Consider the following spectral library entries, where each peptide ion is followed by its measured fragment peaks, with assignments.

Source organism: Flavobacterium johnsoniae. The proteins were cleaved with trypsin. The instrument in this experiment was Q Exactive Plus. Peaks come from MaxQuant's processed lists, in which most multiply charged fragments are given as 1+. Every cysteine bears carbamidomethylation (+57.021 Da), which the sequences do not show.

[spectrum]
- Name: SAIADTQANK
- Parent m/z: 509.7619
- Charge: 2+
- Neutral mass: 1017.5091
#mass/charge | norm. int. | Ion
70.922 | 23 | 
72.081 | 34 | 
74.061 | 26 | imm(T)
77.577 | 24 | 
84.081 | 59 | imm(K-17)
86.097 | 1000 | imm(L/I)
87.056 | 23 | imm(N)
97.746 | 28 | 
129.102 | 94 | y1-18
131.082 | 191 | a2
147.114 | 37 | y1
157.134 | 117 | internal AI-28
159.076 | 207 | b2
185.129 | 74 | internal AI
189.623 | 29 | 
201.921 | 22 | 
230.113 | 28 | internal TQ
261.155 | 57 | y2
272.160 | 115 | b3
331.216 | 24 | 
332.191 | 49 | y3
340.806 | 23 | 
396.418 | 23 | 
561.300 | 130 | y5
585.336 | 33 | 
676.326 | 255 | y6
747.361 | 667 | y7
860.440 | 102 | y8
Estimated probability: 0.99

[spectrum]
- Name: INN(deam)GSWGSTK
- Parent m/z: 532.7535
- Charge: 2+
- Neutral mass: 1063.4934
#mass/charge | norm. int. | Ion
74.061 | 19 | imm(T)
84.045 | 24 | 
84.081 | 98 | imm(K-17)
86.097 | 1000 | imm(L/I)
87.056 | 32 | imm(N)
91.058 | 17 | 
101.071 | 43 | 
110.072 | 20 | 
115.087 | 27 | 
120.048 | 48 | 
120.081 | 70 | 
129.102 | 94 | y1-18
130.087 | 16 | y1-17
136.076 | 67 | 
138.092 | 28 | 
141.103 | 35 | 
147.113 | 90 | y1
159.078 | 26 | 
159.092 | 37 | imm(W)
167.056 | 81 | 
175.119 | 89 | 
183.113 | 77 | 
185.165 | 36 | 
199.108 | 23 | 
200.139 | 36 | a2
211.108 | 49 | b2-17
221.085 | 56 | 
225.043 | 100 | 
227.103 | 65 | 
228.134 | 97 | b2
230.077 | 18 | internal NN(deam)
239.095 | 215 | 
242.115 | 18 | 
245.095 | 24 | 
248.161 | 31 | y2
288.104 | 23 | 
295.103 | 22 | 
299.060 | 75 | 
306.113 | 73 | 
314.135 | 22 | 
333.208 | 15 | 
335.193 | 33 | y3
343.163 | 17 | b3
374.136 | 26 | 
385.173 | 19 | 
392.217 | 103 | y4
468.211 | 59 | 
490.239 | 22 | 
495.234 | 15 | 
578.297 | 106 | y5
621.321 | 46 | 
665.322 | 24 | y6
722.347 | 159 | y7
749.358 | 27 | 
753.377 | 30 | 
785.601 | 15 | 
819.361 | 19 | y8-18
837.375 | 268 | y8
864.426 | 31 | 
916.382 | 19 | 
933.407 | 19 | y9-18
934.390 | 90 | y9-17
951.417 | 323 | y9
953.438 | 15 | 
Estimated probability: 0.99

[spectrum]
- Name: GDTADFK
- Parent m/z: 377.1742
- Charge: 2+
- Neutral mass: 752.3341
#mass/charge | norm. int. | Ion
57.071 | 228 | 
57.471 | 63 | 
60.045 | 112 | 
67.506 | 67 | 
70.066 | 165 | 
71.086 | 124 | 
72.082 | 963 | 
74.061 | 348 | imm(T)
84.045 | 325 | 
84.081 | 490 | imm(K-17)
85.102 | 75 | 
86.097 | 498 | 
86.289 | 98 | 
87.056 | 125 | 
88.040 | 119 | imm(D)
91.058 | 174 | 
95.061 | 127 | 
101.071 | 173 | 
102.056 | 126 | 
110.072 | 91 | 
120.081 | 452 | imm(F)
127.050 | 772 | 
129.066 | 134 | 
129.102 | 688 | y1-18
130.086 | 187 | y1-17
136.076 | 405 | 
145.061 | 368 | a2
147.113 | 599 | y1
149.024 | 251 | 
152.144 | 196 | 
159.076 | 187 | 
159.091 | 128 | 
171.077 | 132 | 
173.056 | 331 | b2
175.119 | 200 | 
258.141 | 81 | 
261.972 | 147 | 
278.137 | 209 | 
282.146 | 118 | y5-18^2
288.118 | 188 | internal DTA
289.003 | 89 | 
294.181 | 1000 | y2
296.142 | 73 | 
316.655 | 90 | 
322.425 | 73 | 
326.174 | 77 | 
339.657 | 185 | y6-18^2
347.166 | 103 | 
358.071 | 102 | 
359.065 | 227 | 
391.193 | 144 | y3-18
409.207 | 230 | y3
480.246 | 405 | y4
499.254 | 78 | 
502.251 | 86 | 
581.290 | 337 | y5
Estimated probability: 0.98